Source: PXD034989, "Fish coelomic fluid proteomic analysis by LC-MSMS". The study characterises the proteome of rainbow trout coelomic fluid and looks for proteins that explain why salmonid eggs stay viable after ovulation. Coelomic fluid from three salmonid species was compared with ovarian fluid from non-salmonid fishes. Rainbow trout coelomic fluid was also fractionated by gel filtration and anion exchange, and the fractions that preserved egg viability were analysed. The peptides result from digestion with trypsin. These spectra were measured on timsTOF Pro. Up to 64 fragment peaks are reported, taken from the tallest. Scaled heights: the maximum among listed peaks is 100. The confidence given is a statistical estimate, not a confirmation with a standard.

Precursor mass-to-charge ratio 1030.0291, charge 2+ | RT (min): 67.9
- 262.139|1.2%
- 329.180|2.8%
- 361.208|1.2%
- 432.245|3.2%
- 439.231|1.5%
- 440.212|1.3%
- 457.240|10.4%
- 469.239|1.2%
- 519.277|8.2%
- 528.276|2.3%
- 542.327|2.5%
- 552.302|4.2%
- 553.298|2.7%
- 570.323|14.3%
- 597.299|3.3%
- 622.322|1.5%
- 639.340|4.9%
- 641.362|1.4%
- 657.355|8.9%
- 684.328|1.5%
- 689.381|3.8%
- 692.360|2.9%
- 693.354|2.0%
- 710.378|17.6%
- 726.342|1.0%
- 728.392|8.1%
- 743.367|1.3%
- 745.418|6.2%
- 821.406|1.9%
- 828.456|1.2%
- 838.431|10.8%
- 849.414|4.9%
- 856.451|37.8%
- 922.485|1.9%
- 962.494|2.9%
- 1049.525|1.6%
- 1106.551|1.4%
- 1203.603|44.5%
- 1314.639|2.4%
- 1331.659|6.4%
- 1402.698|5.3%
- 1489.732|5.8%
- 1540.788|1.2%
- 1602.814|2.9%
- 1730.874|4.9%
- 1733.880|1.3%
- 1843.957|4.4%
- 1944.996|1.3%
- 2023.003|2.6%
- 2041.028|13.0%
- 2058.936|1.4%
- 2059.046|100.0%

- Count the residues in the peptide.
  The peptide is 20 residues long.

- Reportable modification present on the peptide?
  Yes - carbamidomethylation on C13.

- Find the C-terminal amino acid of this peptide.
  K, lysine.

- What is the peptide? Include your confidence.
  NTLQLSAQPGSLC(+57.02)GLSAVDK
Confidence: 99%

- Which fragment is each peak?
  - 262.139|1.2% y2
- 329.180|2.8% b3
- 361.208|1.2% y3
- 432.245|3.2% y4
- 439.231|1.5% b4-H2O
- 440.212|1.3% b4-NH3
- 457.240|10.4% b4
- 469.239|1.2% n/a
- 519.277|8.2% y5
- 528.276|2.3% n/a
- 542.327|2.5% a5
- 552.302|4.2% n/a
- 553.298|2.7% b5-NH3
- 570.323|14.3% b5
- 597.299|3.3% n/a
- 622.322|1.5% n/a
- 639.340|4.9% b6-H2O
- 641.362|1.4% n/a
- 657.355|8.9% b6
- 684.328|1.5% n/a
- 689.381|3.8% y7
- 692.360|2.9% n/a
- 693.354|2.0% n/a
- 710.378|17.6% b7-H2O
- 726.342|1.0% n/a
- 728.392|8.1% b7
- 743.367|1.3% n/a
- 745.418|6.2% n/a
- 821.406|1.9% n/a
- 828.456|1.2% a8
- 838.431|10.8% n/a
- 849.414|4.9% y8
- 856.451|37.8% b8
- 922.485|1.9% y18++
- 962.494|2.9% y9
- 1049.525|1.6% y10
- 1106.551|1.4% y11
- 1203.603|44.5% y12
- 1314.639|2.4% y13-NH3
- 1331.659|6.4% y13
- 1402.698|5.3% y14
- 1489.732|5.8% y15
- 1540.788|1.2% b15
- 1602.814|2.9% y16
- 1730.874|4.9% y17
- 1733.880|1.3% n/a
- 1843.957|4.4% y18
- 1944.996|1.3% y19
- 2023.003|2.6% n/a
- 2041.028|13.0% n/a
- 2058.936|1.4% n/a
- 2059.046|100.0% p